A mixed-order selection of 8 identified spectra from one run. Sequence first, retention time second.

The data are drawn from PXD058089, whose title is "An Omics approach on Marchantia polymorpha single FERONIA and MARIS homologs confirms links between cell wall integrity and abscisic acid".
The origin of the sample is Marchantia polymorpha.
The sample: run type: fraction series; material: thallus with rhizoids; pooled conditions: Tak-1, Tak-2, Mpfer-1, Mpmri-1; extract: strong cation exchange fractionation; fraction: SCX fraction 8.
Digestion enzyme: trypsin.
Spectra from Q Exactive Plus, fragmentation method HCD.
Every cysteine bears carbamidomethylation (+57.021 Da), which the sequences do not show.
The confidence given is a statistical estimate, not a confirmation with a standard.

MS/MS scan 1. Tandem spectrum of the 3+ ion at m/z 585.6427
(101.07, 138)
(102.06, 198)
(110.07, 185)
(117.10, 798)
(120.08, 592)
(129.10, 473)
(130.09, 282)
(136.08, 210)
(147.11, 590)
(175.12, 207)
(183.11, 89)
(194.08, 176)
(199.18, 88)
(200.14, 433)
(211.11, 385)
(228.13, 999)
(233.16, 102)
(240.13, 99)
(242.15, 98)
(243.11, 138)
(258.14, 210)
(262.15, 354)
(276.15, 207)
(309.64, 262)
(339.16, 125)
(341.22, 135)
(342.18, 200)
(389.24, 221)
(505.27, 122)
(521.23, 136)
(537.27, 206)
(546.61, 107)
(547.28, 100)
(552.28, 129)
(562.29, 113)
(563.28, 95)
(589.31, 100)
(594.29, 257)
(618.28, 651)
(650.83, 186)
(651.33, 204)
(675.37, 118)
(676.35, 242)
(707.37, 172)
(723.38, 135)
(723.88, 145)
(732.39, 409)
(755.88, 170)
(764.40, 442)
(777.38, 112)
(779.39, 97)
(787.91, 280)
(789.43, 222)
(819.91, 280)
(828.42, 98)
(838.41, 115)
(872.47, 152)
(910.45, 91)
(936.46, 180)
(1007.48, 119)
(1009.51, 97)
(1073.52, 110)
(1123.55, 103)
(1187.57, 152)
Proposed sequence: VQNLLNHM[Oxidation]LSAELEK (99%)
Fragment annotation:
228.13  b2+
147.11  y1+
129.10  y1-H2O+
764.40  y13++
200.14  a2+
732.39  y13-CH4SO++
211.11  b2-NH3+
130.09  y1-NH3+
819.91  y14-NH3++
594.29  y10++
676.35  y6+
789.43  y7+
389.24  y3+
258.14  y2-H2O+
276.15  y2+
537.27  y9++
651.33  y11++ M+1
342.18  b3+
102.06  imm E
650.83  y11++
110.07  imm H
936.46  y8+
707.37  y12++
755.88  y13-NH3++
872.47  y8-CH4SO+
1187.57  y10+
101.07  imm Q
243.11  int QN
341.22  int NLL
505.27  y9-CH4SO++
675.37  y12-CH4SO++
562.29  y10-CH4SO++
1073.52  y9+
589.31  y5+
828.42  y14++
Retention time: 69.4 min

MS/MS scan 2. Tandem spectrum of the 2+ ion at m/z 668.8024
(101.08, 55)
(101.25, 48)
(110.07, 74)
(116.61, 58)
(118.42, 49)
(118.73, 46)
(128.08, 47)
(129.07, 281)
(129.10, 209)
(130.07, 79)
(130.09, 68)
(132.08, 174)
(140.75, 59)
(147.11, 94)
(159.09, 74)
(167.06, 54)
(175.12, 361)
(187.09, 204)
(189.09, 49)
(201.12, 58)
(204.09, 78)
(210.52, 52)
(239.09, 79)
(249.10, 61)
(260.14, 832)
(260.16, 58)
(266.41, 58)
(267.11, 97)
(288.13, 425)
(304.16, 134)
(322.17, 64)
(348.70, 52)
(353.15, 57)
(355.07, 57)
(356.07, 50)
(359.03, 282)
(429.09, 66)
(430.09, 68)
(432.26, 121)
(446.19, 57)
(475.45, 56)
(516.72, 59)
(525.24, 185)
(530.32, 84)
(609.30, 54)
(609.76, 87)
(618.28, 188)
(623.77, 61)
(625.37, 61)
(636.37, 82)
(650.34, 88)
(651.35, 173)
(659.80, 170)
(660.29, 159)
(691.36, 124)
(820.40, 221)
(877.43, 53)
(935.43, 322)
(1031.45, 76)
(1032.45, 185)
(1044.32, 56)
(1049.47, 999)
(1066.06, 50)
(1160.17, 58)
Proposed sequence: TWNDEQMKER (99%)
Fragment annotation:
1049.47  y8+
260.14  a2+
288.13  b2+
175.12  y1+
935.43  y7+
820.40  y6+
618.28  y9++
525.24  y8++
1032.45  y8-NH3+
659.80  prec-H2O++
660.29  prec-NH3++
304.16  y2+
691.36  y5+
432.26  y3+
609.76  y9-NH3++
1031.45  y8-H2O+
159.09  imm W
516.72  y8-NH3++
Retention time: 28.4 min

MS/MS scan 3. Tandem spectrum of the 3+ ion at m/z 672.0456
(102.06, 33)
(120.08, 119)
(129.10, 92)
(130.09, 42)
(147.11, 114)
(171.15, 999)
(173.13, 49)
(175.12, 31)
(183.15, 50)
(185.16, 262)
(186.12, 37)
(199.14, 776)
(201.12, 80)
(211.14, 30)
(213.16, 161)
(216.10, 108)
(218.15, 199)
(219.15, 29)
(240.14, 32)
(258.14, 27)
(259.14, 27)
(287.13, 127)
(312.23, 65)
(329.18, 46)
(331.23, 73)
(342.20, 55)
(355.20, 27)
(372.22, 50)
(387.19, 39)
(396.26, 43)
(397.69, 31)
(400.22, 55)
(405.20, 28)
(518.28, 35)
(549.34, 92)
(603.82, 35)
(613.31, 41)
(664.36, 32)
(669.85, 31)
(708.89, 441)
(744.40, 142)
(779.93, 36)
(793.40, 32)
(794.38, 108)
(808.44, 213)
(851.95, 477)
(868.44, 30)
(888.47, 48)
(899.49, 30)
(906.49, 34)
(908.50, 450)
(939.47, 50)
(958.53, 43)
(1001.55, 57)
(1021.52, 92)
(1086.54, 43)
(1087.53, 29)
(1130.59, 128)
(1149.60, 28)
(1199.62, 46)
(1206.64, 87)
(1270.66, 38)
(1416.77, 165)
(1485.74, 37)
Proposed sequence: VVLSGAAPLGKDLEDAFIAK (99%)
Fragment annotation:
171.15  a2+
199.14  b2+
851.95  y17++
908.50  y18++
708.89  y13++
185.16  int VL-CO
808.44  y16++
218.15  y2+
1416.77  y13+
213.16  int VL
744.40  y14++
287.13  int SGAA
120.08  imm F
147.11  y1+
216.10  int SGA
549.34  y5+
1021.52  y9+
129.10  y1-H2O+
1206.64  y11+
201.12  y2-NH3+
331.23  y3+
312.23  b3+
183.15  int PL-CO
329.18  int LSGA
396.26  int PLGK
130.09  y1-NH3+
186.12  int GK
779.93  y15++
603.82  y11++
906.49  y8+
102.06  imm E
664.36  y6+
793.40  y7+
240.14  int AAP
899.49  y18-H2O++
211.14  int PL
219.15  y2+ M+1
1149.60  y10+
258.14  int LSG
Retention time: 86.8 min

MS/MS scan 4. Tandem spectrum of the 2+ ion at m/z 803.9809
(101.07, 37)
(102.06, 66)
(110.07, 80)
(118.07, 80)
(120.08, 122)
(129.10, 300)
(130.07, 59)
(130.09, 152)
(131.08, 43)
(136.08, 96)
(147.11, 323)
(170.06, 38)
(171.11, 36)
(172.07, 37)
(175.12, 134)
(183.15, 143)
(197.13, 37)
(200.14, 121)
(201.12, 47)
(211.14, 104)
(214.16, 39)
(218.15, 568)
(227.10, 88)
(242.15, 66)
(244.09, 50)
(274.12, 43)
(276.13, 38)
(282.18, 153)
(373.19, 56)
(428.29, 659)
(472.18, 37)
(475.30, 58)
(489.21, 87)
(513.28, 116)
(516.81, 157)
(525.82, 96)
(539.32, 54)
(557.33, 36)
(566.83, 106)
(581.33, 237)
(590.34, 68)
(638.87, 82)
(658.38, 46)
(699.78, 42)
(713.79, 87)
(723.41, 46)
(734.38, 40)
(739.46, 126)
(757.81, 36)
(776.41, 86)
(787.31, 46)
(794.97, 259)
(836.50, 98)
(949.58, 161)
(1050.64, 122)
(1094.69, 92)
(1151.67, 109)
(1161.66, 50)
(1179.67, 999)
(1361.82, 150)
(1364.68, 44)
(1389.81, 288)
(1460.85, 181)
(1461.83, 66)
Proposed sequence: ENLRPILLTEPIAK (99%)
Fragment annotation:
1179.67  b10+
428.29  y4+
218.15  y2+
147.11  y1+
129.10  y1-H2O+
1389.81  b12+
794.97  prec-H2O++
581.33  b10-H2O++
1460.85  b13+
949.58  b8+
516.81  b9-H2O++
282.18  int PIA
130.09  y1-NH3+
1361.82  a12+
183.15  int PI-CO
739.46  y13++
1050.64  b9+
200.14  y2-H2O+
513.28  b4+
1151.67  a10+
211.14  int PI
836.50  b7+
525.82  b9++
1094.69  y10+
227.10  int EP
638.87  b11++
590.34  b10++
102.06  a1+
475.30  b8++
539.32  y5-H2O+
244.09  b2+
1161.66  b10-H2O+
201.12  y2-NH3+
723.41  b6+
658.38  y6+
557.33  y5+
Retention time: 76.8 min

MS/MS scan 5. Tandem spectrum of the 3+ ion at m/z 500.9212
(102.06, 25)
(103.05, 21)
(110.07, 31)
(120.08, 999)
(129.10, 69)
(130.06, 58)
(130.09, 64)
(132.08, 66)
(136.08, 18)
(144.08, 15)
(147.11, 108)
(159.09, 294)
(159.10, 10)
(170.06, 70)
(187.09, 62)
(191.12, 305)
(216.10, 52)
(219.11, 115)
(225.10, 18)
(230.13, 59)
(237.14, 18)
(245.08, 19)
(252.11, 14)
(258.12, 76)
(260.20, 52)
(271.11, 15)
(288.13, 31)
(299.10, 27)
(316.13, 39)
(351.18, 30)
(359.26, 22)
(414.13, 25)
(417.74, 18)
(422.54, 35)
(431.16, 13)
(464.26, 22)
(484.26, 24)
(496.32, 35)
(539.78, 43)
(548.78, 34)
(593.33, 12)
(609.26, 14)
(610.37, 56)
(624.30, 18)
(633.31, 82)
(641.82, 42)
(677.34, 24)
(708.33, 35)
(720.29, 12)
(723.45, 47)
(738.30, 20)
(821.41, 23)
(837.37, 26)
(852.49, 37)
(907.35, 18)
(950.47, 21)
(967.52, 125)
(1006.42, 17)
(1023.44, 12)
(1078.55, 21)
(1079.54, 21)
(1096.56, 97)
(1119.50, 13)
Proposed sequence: FAWEDEINHVIK (99%)
Fragment annotation:
120.08  imm F
191.12  a2+
159.09  imm W
967.52  y8+
219.11  b2+
147.11  y1+
1096.56  y9+
633.31  y10-NH3++
258.12  int AW
129.10  y1-H2O+
130.09  y1-NH3+
230.13  int AW-CO
610.37  y5+
260.20  y2+
723.45  y6+
539.78  y9-H2O++
641.82  y10++
316.13  int WE
852.49  y7+
496.32  y4+
548.78  y9++
110.07  imm H
288.13  int WE-CO
351.18  int NHV
102.06  imm E
484.26  y8++
677.34  y11++
464.26  int INHV
359.26  y3+
1079.54  y9-NH3+
1078.55  y9-H2O+
245.08  int ED
237.14  int HV
417.74  y7-H2O++
252.11  int NH
431.16  int WED
Retention time: 82.6 min

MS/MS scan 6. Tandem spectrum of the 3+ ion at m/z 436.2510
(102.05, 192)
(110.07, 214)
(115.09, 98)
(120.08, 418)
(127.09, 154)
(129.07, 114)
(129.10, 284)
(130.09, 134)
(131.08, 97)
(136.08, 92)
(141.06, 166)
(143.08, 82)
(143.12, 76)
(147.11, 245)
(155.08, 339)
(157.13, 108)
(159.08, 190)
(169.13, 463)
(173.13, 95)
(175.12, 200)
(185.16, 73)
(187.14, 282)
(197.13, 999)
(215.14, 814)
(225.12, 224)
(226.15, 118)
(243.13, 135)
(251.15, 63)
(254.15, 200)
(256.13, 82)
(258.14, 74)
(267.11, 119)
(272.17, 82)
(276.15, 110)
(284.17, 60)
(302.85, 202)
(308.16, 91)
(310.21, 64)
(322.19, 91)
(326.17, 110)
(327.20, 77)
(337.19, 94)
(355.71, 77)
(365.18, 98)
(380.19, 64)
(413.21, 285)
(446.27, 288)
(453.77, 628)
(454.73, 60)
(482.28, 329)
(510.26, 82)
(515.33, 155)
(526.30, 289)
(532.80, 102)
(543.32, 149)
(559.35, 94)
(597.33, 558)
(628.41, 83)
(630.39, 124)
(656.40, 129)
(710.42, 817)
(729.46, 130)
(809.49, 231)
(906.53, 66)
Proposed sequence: ELTGPVLALHEK (99%)
Fragment annotation:
197.13  int PV
710.42  b7+
215.14  a2+
453.77  y8++
169.13  int PV-CO
155.08  int GP
482.28  y9++
526.30  y4+
413.21  y3+
129.10  y1-H2O+
147.11  y1+
809.49  y7+
225.12  b2-H2O+
110.07  imm H
254.15  int GPV
102.05  a1+
159.08  int TG
141.06  int TG-H2O
127.09  int GP-CO
243.13  b2+
130.09  y1-NH3+
267.11  int HE
276.15  y2+
326.17  b3-H2O+
532.80  y10++
131.08  int TG-CO
322.19  int ALH
256.13  int TGP
355.71  y6++
258.14  y2-H2O+
906.53  y8+
310.21  int PVL
380.19  int LHE
251.15  int LH
Retention time: 60.8 min

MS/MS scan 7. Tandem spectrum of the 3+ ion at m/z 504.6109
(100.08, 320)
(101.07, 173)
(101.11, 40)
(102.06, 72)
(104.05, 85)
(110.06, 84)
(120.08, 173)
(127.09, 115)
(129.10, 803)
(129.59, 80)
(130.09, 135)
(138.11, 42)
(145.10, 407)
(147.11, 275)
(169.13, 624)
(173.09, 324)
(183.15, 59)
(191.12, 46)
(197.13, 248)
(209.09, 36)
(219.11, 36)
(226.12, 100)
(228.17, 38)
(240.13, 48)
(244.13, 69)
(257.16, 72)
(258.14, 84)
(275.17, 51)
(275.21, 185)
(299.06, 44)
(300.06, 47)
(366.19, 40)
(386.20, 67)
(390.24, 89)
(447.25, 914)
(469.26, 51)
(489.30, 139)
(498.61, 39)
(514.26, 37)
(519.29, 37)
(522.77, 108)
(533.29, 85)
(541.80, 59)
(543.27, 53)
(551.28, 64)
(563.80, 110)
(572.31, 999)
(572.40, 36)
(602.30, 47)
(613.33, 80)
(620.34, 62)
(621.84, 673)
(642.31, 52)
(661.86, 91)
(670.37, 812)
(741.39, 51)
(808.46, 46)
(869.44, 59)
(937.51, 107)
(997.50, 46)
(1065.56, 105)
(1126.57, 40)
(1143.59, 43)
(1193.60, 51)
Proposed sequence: ATPVVNRLEEQQK (99%)
Fragment annotation:
572.31  y9++
447.25  y11+++
670.37  y11++
129.10  y1-H2O+
621.84  y10++
169.13  int PV-CO
145.10  a2+
173.09  b2+
147.11  y1+
197.13  int PV
101.07  imm Q
130.09  y1-NH3+
563.80  y9-NH3++
522.77  y8++
661.86  y11-NH3++
258.14  y2-NH3+
613.33  y10-NH3++
257.16  y2-H2O+
102.06  imm E
386.20  y3-NH3+
275.17  y2+
101.11  imm K
498.61  prec-H2O+++
514.26  y4-H2O+
Retention time: 38.7 min

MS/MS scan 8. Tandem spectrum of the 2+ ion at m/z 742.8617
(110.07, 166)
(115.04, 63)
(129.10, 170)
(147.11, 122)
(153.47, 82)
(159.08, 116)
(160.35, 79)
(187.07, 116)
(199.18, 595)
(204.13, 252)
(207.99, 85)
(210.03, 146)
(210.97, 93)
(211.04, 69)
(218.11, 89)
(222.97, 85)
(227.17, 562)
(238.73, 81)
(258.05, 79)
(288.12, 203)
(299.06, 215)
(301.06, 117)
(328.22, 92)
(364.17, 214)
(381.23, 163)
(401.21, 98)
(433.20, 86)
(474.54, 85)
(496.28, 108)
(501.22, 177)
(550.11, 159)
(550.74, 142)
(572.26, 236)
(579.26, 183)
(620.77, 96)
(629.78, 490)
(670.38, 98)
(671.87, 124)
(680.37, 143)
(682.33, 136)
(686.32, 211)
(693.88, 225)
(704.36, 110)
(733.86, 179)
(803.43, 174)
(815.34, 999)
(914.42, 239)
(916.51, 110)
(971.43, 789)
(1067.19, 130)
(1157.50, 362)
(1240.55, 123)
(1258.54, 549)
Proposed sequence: LLTGEGVAGDAHCGK (99%)
Fragment annotation:
815.34  y8+
971.43  y10+
199.18  a2+
227.17  b2+
1258.54  y13+
629.78  y13++
1157.50  y12+
204.13  y2+
914.42  y9+
572.26  y5+
364.17  y3+
686.32  y14++
288.12  int TGE
579.26  y12++
733.86  prec-H2O++
501.22  y4+
129.10  y1-H2O+
110.07  imm H
550.74  y11++
1240.55  y13-H2O+
147.11  y1+
187.07  int GE
159.08  int TG
496.28  b5-H2O+
401.21  int LTGE
670.38  b7+
620.77  y13-H2O++
328.22  b3+
Retention time: 35.9 min